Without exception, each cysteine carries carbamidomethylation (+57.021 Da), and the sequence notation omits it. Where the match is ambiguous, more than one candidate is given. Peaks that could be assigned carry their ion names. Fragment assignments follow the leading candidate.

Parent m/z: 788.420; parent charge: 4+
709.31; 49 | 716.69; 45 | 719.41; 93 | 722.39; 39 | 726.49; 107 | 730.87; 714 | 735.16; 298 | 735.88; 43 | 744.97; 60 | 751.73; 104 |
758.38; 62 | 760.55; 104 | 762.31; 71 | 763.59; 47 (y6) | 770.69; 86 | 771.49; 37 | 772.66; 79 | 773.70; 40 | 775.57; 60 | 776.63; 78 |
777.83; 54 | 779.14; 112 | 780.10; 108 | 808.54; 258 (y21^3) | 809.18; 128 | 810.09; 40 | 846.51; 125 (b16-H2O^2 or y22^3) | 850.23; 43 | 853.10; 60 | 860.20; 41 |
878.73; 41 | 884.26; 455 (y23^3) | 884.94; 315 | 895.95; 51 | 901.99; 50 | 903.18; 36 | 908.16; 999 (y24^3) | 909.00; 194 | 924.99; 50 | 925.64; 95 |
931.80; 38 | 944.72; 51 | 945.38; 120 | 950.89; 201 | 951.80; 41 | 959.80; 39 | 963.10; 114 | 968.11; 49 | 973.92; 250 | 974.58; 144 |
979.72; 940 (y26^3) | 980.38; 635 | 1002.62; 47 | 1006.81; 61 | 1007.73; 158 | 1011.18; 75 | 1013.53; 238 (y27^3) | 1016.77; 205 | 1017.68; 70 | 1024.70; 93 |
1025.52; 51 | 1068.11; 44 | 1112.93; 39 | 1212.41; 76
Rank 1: LTSQANIAQVLAELKEYATEVDVDFVRK (confidence 70%) or another sequence or form (confidence 30%)
Observed mass: 3149.651 Da

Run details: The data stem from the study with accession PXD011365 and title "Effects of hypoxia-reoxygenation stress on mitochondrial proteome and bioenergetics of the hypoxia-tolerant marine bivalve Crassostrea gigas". The sample material stems from Magallana gigas. The sample: material: gill mitochondria; extract: phosphoprotein-enriched mitochondrial proteins. Proteolysis: trypsin. Expect fragment mass errors of up to 0.5 m/z.